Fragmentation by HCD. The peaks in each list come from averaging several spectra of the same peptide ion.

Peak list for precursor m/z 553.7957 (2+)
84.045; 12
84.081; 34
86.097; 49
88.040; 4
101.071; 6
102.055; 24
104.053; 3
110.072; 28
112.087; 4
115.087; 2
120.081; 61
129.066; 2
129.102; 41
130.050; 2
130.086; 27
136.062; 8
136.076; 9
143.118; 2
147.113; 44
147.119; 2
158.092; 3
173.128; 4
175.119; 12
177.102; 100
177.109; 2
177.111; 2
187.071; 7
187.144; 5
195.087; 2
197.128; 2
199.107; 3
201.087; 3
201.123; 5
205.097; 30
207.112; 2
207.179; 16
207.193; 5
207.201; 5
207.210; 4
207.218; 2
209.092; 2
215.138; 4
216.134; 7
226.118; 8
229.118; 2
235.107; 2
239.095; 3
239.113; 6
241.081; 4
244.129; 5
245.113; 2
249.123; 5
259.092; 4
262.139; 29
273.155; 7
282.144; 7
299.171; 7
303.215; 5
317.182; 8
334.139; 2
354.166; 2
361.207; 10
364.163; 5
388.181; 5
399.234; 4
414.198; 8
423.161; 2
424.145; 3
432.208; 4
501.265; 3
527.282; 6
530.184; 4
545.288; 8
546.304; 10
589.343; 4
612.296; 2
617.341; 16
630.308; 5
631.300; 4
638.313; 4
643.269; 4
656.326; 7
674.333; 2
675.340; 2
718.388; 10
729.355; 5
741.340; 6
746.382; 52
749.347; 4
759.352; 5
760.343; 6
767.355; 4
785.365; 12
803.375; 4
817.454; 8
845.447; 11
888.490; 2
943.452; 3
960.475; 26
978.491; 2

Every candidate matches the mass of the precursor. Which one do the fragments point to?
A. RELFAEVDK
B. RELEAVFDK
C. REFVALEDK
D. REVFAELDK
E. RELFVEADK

A, RELFAEVDK.

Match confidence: high
Ion assignments:
120.08 → immonium F
746.38 → b6
86.10 → immonium L/I
147.11 → y1
129.10 → y1-H2O
84.08 → immonium K-NH3
262.14 → y2
130.09 → y1-NH3
960.48 → b8
102.06 → immonium E
617.34 → b5
84.05 → immonium E-H2O
845.45 → b7
718.39 → a6
361.21 → y3
546.30 → b4
817.45 → a7
244.13 → y2-H2O
729.36 → b6-NH3
399.23 → b3
112.09 → immonium R-NH3
88.04 → immonium D
589.34 → a5
943.45 → b8-NH3
245.11 → y2-NH3